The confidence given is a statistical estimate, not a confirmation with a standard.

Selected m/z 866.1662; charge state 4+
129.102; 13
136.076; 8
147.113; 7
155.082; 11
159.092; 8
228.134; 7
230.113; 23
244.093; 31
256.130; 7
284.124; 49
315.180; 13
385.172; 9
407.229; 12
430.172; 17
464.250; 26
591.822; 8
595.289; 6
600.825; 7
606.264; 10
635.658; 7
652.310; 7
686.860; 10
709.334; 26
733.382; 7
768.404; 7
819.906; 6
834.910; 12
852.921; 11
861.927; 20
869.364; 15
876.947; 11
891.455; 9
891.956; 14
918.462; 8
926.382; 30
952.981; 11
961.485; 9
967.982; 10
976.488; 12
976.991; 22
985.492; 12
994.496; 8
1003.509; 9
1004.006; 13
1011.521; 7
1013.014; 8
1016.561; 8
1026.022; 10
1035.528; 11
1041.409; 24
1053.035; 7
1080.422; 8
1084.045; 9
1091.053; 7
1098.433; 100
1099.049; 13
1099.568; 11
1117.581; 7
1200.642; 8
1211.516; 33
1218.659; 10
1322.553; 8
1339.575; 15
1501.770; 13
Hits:
* DQWKPIFANK[Hex]FGQISTVQIGDGC[Carbamidomethyl]GGMGPYK: leaning
* DQWK[Hex]PIFANKFGQISTVQIGDGC[Carbamidomethyl]GGMGPYK: doubtful
What each peak is for the first candidate: [(147.113, "y_1"), (407.229, "y_3"), (464.250, "y_4"), (595.289, "y_5"), (652.310, "y_6"), (709.334, "y_7"), (869.364, "y_8"), (926.382, "y_9"), (1041.409, "y_10"), (1098.433, "y_11"), (1211.516, "y_12"), (606.264, "y_12++"), (1339.575, "y_13"), (244.093, "b_2"), (430.172, "b_3"), (768.404, "b_6"), (861.927, "b_13++"), (918.462, "b_14++"), (129.102, "y_1-H2O"), (1080.422, "y_11-H2O"), (1322.553, "y_13-NH3"), (852.921, "b_13-H2O++"), (952.981, "b_15-H2O++"), (1003.509, "b_16-H2O++"), (1053.035, "b_17-H2O++"), (155.082, "internal GP"), (228.134, "internal VQ"), (315.180, "internal WK"), (136.076, "immonium Y"), (159.092, "immonium W"), (1004.006, "b_16-H2O++ isotope")]

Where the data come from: Recorded for this sample: organism: Brassica napus; material: rapeseed protein isolate; extract: alkaline extraction, acid precipitation, soluble at pH 7.2, ultrafiltration 3 kDa. The peptides result from digestion with trypsin. Spectra were recorded on Orbitrap Exploris 480 using HCD fragmentation.